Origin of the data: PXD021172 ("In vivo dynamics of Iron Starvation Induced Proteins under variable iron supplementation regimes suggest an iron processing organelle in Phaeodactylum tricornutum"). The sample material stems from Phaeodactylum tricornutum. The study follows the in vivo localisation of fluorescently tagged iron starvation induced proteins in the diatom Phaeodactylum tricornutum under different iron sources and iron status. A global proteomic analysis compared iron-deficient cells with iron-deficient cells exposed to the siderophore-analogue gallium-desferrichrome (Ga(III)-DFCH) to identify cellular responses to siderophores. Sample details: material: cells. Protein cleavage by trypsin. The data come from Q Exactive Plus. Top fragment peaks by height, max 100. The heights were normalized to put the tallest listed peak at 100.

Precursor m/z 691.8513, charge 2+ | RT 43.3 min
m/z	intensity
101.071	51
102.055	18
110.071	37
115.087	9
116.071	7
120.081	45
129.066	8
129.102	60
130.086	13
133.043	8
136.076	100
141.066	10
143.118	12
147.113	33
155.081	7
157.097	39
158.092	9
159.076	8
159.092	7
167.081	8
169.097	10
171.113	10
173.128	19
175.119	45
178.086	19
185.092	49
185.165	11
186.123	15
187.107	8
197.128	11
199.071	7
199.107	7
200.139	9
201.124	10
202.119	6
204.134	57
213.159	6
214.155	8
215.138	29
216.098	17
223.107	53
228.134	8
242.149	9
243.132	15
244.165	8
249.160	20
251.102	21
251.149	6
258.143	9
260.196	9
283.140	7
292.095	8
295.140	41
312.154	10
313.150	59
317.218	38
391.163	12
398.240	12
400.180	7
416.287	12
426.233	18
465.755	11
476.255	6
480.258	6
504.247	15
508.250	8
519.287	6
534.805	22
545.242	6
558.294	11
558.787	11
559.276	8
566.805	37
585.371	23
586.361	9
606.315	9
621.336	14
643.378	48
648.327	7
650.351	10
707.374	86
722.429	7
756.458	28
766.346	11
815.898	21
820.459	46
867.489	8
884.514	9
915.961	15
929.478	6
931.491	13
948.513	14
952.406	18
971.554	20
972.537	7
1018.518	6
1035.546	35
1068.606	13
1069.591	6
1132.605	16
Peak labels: y1 147.113; y2 204.134; y3 317.218; y4 416.287; y6 650.351; y7 707.374; y8 820.459; y9 948.513; y10 1035.546; y11 1132.605; y11²⁺ 566.805; b2 251.102; y1-H2O 129.102; y1-NH3 130.086; y2-H2O 186.123; y2-NH3 187.107; y7-CH4SO 643.378; y8-CH4SO 756.458; y9-CH4SO 884.514; y9-NH3 931.491; y9-H2O²⁺ 465.755; y10-CH4SO 971.554; y10-NH3 1018.518; y11-CH4SO 1068.606; y11-CH4SO²⁺ 534.805; y11-NH3²⁺ 558.294; a2 223.107; internal IGS 258.143; internal GSM(+15.99) 292.095; internal PSQ-H2O 295.140; internal PSQ 313.150; internal GSM(+15.99)V 391.163; internal SPSQ 400.180; internal PSQI 426.233; immonium Q 101.071; immonium Y 136.076
Plausible peptides:
1) YSPSQIGSM(+15.99)VLGK, 99%
Mods: oxidation on M9 | Calculated monoisotopic mass: 1381.6912 Da | Precursor mass error: -2.2 ppm | Explained intensity: 55% | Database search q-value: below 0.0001 | Protein match: Heat shock protein 70 (PTTT1_LOCUS3339, A0A8J9X113) | Residues: 92-104